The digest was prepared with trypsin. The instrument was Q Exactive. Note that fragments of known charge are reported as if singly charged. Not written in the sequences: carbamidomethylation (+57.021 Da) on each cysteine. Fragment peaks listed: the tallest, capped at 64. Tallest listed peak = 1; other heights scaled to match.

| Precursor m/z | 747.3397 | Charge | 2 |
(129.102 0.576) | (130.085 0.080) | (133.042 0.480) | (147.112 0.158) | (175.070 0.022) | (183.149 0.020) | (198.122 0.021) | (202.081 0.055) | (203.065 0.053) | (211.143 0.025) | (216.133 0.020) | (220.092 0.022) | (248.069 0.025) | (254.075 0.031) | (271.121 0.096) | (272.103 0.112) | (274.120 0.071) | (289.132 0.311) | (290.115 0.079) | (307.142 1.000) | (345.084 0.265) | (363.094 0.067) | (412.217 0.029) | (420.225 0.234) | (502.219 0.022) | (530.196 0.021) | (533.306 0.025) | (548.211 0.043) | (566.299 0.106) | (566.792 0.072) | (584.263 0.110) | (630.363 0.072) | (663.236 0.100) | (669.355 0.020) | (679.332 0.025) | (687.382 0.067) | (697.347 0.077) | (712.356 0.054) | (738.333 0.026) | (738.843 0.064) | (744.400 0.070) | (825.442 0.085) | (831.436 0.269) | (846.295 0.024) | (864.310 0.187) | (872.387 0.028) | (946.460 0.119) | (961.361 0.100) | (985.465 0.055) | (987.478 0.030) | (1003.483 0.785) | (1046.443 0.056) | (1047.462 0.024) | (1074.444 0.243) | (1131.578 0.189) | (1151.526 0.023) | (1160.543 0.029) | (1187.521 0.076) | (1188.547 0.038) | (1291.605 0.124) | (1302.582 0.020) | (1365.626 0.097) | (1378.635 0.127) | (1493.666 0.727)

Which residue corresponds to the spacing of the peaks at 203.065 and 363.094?
Spacing 160.029 -> cysteine (C) with carbamidomethylation, residue mass 160.031.

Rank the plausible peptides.
DSCKGDSGGPLICK 99%

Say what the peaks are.
| m/z | ion |
|---|---|
| 129.102 | y1-H2O |
| 130.085 | y1-NH3 |
| 133.042 | imm(C(cam)) |
| 147.112 | y1 |
| 175.070 | a2 |
| 183.149 | int. PL-CO |
| 202.081 | int. SGG |
| 203.065 | b2 |
| 211.143 | int. PL |
| 248.069 | int. SC |
| 274.120 | int. IC |
| 289.132 | y2-H2O |
| 290.115 | y2-NH3 |
| 307.142 | y2 |
| 345.084 | b3-H2O |
| 363.094 | b3 |
| 420.225 | y3 |
| 530.196 | b5-H2O |
| 533.306 | y4 |
| 548.211 | b5 |
| 630.363 | y5 |
| 663.236 | b6 |
| 687.382 | y6 |
| 738.333 | precursor-H2O++ |
| 744.400 | y7 |
| 831.436 | y8 |
| 846.295 | b9-H2O |
| 864.310 | b9 |
| 946.460 | y9 |
| 961.361 | b10 |
| 985.465 | y10-H2O |
| 1003.483 | y10 |
| 1046.443 | a11 |
| 1074.444 | b11 |
| 1131.578 | y11 |
| 1187.521 | b12 |
| 1291.605 | y12 |
| 1378.635 | y13 |
| 1493.666 | precursor |

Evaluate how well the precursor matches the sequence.
Calculated m/z: 747.3398; error: -0.1 ppm.

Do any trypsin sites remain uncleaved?
Cleavage did not occur after K4; the total is 1.

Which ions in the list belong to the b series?
b2, b3, b5, b6, b9, b10, b11 and b12.

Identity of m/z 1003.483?
The ion y10 accounts for m/z 1003.483: the last 10 residues (GDSGGPLICK), charge 1+.